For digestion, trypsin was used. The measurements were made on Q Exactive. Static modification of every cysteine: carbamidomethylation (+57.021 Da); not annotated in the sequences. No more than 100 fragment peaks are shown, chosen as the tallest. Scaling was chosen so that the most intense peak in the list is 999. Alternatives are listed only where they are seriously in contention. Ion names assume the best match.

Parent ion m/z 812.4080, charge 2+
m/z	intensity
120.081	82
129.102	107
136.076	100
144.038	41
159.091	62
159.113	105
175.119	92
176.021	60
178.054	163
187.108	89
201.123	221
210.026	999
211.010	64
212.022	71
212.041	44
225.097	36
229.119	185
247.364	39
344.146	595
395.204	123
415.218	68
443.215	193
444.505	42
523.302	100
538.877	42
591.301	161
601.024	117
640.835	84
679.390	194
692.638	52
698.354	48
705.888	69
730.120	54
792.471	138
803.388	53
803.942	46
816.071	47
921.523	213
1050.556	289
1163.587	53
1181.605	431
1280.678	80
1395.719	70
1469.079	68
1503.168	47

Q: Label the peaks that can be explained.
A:
136.076	immonium Y
175.119	y1
201.123	a2
229.119	b2
344.146	b3
395.204	y3
415.218	a4
443.215	b4
523.302	y4
591.301	y10^2
640.835	y11^2
679.390	y6
698.354	y12^2
792.471	y7
803.388	precursor-H2O^2
921.523	y8
1050.556	y9
1163.587	y10-H2O
1181.605	y10
1280.678	y11
1395.719	y12

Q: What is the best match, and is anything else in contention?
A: DLDVMEELGVKGYR
Estimated probability: 99%

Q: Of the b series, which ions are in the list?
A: b2, b3 and b4.

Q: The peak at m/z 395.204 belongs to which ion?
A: It is y3 at m/z 395.204: the last 3 residues (GYR), charge 1+.

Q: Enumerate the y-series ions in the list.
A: y1, y3, y4, y6, y7, y8, y9, y10, y11 and y12.